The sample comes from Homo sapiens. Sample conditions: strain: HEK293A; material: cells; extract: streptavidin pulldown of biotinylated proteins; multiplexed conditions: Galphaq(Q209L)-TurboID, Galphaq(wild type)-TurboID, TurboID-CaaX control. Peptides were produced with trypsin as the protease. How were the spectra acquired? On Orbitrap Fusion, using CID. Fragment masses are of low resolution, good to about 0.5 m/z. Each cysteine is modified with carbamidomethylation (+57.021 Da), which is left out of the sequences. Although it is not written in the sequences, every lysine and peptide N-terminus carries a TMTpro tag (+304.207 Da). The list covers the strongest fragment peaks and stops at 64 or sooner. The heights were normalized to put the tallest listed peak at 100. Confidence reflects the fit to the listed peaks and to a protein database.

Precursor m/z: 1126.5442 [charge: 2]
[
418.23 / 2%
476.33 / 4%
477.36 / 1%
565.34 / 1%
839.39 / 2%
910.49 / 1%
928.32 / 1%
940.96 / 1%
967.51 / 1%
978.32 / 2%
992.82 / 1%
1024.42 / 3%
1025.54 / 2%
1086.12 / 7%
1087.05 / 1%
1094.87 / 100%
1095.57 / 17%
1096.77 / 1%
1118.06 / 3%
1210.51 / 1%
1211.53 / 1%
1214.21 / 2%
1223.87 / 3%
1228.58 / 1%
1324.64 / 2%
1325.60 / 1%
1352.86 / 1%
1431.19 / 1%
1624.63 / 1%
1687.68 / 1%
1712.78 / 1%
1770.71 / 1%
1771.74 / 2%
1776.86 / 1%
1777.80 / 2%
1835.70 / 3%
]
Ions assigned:
ion	m/z
y4	476.33
y7	839.39
b1	418.23
b2	565.34
b7	1228.58
y4 13C	477.36
Sequences that fit:
1) LFSM[Oxidation]ENWGGATFDVAMR - 90%
Chemical formula: C94[13C]7H151N23[15N]2O29S2
Mass error: +0.5 ppm
Explained intensity: 6%
Protein match: Pyruvate carboxylase, mitochondrial (PC, P11498)
Observed mass: 2251.074 Da